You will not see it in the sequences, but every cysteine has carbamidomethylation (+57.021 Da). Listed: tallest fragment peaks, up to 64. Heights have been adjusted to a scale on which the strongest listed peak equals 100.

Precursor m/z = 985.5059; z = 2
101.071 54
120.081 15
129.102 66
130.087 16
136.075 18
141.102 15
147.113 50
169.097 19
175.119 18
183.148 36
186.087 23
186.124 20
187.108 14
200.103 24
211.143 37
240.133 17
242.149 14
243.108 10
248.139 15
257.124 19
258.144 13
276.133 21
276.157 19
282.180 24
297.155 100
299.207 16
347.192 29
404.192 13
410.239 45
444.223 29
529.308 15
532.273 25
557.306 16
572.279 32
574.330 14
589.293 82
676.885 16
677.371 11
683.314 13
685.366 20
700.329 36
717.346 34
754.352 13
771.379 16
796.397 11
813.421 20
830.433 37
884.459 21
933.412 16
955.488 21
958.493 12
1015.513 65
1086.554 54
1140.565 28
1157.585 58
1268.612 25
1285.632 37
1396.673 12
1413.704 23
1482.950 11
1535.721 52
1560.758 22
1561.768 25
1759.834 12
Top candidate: LPAQFQQAAGQLQGGQAEK - 0.99
PTMs: none
Chemical formula: C85H136N26O28
Precursor mass error: -2.3 ppm
Share of listed intensity explained: 84%
Cleavages seen: 16 of 18
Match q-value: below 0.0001
Organism: Bordetella bronchiseptica
What each peak is:
imm Q: 101.071
imm F: 120.081
y1-H2O: 129.102
y1-NH3: 130.087
int PA-CO: 141.102
y1: 147.113
int PA: 169.097
a2: 183.148
int GQ: 186.087
int AQ: 200.103
b2: 211.143
int QL: 242.149
int QGG: 243.108
int QF-CO: 248.139
int QQ: 257.124
y2-H2O: 258.144
int QF: 276.133
y2: 276.157
b3: 282.180
int PAQ: 297.155
y3: 347.192
int QFQ: 404.192
b4: 410.239
int PAQF: 444.223
a5: 529.308
y5: 532.273
b5: 557.306
int PAQFQ: 572.279
y6: 589.293
b6: 685.366
y7-NH3: 700.329
y7: 717.346
b7-NH3: 796.397
b7: 813.421
y8: 830.433
b8: 884.459
b9: 955.488
y9: 958.493
y10: 1015.513
y11: 1086.554
b11: 1140.565
y12: 1157.585
y13-NH3: 1268.612
y13: 1285.632
y14-NH3: 1396.673
y14: 1413.704
y15: 1560.758
y15 iso1: 1561.768

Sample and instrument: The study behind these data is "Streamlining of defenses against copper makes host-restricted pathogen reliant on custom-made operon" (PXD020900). The sample material stems from Bordetella bronchiseptica. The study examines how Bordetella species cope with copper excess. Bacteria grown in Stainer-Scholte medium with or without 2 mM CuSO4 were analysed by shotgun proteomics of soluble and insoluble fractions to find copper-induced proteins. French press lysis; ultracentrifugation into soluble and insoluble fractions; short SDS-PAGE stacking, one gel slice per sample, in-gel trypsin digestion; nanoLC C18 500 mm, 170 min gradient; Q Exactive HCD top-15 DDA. Sample details: material: cells; medium: Stainer-Scholte medium. The protein sample was treated with trypsin for digestion. The mass spectrometer used for acquisition was Q Exactive.